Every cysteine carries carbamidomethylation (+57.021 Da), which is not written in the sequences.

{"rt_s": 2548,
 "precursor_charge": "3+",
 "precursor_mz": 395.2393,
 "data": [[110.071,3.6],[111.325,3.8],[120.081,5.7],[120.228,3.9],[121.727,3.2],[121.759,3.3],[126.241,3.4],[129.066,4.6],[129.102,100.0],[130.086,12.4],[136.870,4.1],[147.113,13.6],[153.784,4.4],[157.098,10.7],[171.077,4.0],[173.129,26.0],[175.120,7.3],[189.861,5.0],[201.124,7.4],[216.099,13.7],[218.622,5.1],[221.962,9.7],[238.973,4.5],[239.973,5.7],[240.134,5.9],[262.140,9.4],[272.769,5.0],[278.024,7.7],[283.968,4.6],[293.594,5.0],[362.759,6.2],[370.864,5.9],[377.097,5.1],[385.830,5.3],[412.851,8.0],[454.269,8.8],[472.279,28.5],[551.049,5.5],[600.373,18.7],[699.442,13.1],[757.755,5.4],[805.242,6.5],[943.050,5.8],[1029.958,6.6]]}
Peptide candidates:
  GVAGSLVKPLDK (99%)
PTMs: none; Monoisotopic mass: 1182.6972 Da; Cleavages seen: 6 of 11; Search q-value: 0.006; From protein: VPS13 domain-containing protein, putative (PBANKA_1359300, A0A509AQW2); Location: 5227-5238; Measured neutral mass: 1182.696 Da
Peak annotations:
ion	m/z
internal AG	129.066
a2	129.102
y1-NH3	130.086
y1	147.113
b2	157.098
internal SL-CO	173.129
internal SL	201.124
internal AGS	216.099
y2	262.140
y4-H2O	454.269
y4	472.279
y5	600.373
y6	699.442

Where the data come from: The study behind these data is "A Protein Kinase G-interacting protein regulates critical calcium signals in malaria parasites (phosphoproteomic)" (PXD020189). Species sampled: Plasmodium berghei ANKA. The study examines how the cGMP-dependent protein kinase PKG controls calcium signals in malaria parasites through its partner protein ICM1. Phosphoproteomic analysis in Plasmodium berghei gametocytes maps a densely phosphorylated ICM1 region whose phosphorylation depends on PKG activity. Experimental condition: strain: ANKA. Enzyme used for proteolysis: trypsin. Acquisition instrument: Orbitrap Fusion Lumos.